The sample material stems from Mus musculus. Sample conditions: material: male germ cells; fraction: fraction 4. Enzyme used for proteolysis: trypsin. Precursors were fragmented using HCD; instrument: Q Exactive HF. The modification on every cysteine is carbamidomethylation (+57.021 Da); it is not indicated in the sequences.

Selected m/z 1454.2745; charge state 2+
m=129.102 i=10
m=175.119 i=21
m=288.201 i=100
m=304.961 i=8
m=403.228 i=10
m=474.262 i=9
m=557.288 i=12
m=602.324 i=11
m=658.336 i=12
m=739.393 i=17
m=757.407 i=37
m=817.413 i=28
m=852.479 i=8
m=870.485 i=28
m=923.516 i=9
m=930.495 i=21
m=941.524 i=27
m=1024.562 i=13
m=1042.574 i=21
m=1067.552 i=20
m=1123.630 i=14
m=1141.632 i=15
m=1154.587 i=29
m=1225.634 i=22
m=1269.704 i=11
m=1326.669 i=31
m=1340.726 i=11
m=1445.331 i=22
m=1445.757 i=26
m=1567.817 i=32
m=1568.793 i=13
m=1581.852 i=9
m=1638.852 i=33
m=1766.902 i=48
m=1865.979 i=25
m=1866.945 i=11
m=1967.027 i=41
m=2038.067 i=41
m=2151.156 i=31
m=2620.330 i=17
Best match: LGKEETVLATVQALQTASHLSQQADLR [high, 99%]
Elemental formula: C124H211N37O43
Calculated monoisotopic mass: 2906.5461 Da
Precursor error: -4.0 ppm
Bond coverage: 20 of 26
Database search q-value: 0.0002
Protein: Dolichyl-diphosphooligosaccharide--protein glycosyltransferase subunit 2 (Rpn2, Q9DBG6)
Residues: 152-178
Precursor neutral mass: 2906.534 Da
Residues the ladder does not order: L1-E5, L14-Q15, S21-Q22
Marked peaks: 175.119 y1, 288.201 y2, 403.228 y3, 474.262 y4, 557.288 b5, 602.324 y5, 658.336 b6, 739.393 b7-H2O, 757.407 b7, 817.413 y7, 852.479 b8-H2O, 870.485 b8, 923.516 b9-H2O, 930.495 y8, 941.524 b9, 1024.562 b10-H2O, 1042.574 b10, 1067.552 y9, 1123.630 b11-H2O, 1141.632 b11, 1154.587 y10, 1225.634 y11, 1269.704 b12, 1326.669 y12, 1340.726 b13, 1445.757 precursor-NH3++, 1567.817 y14, 1638.852 y15, 1766.902 y16, 1865.979 y17, 1967.027 y18, 2038.067 y19, 2151.156 y20, 2620.330 b25